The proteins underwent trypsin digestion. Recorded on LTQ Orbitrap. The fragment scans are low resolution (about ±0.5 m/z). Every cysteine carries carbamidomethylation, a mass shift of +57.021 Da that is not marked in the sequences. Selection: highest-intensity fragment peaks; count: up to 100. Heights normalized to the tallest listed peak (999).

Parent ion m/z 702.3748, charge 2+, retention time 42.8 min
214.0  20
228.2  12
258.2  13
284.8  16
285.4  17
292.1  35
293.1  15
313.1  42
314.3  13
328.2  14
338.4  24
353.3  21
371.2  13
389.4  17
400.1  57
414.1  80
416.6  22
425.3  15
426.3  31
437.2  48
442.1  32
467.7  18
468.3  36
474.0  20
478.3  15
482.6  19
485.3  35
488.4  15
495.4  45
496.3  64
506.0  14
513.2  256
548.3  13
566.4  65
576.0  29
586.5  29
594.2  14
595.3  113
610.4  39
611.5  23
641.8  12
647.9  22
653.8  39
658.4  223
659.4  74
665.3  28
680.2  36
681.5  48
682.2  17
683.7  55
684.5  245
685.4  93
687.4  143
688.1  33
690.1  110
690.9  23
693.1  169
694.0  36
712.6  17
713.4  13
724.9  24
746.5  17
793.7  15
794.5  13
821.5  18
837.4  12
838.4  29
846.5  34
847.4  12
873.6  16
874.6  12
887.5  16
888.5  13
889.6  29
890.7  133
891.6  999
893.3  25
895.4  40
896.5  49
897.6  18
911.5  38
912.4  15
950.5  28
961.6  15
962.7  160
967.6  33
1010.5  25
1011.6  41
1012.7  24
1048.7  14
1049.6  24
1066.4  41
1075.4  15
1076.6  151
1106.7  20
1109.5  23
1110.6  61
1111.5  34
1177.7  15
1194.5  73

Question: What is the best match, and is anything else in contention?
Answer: VDINAPEVEVQGK(+6.02)
Probability: 0.99
Lower-ranked matches: none found

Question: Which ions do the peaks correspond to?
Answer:
891.6 → y8+
513.2 → b5+
693.1 → p-H2O++
962.7 → y9+
1076.6 → y10+
595.3 → y11++
414.1 → a4+
566.4 → y5+
496.3 → b5-NH3+
437.2 → y4+
495.4 → b5-H2O+
610.4 → b6+
485.3 → a5+
967.6 → b9+
442.1 → b4+
838.4 → b8+
665.3 → y6+
950.5 → b9-NH3+
1049.6 → b10-NH3+
338.4 → y3+

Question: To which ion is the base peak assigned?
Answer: The peak at m/z 891.6 comes from y8+, that is, the last 8 residues (PEVEVQGK), charge 1+.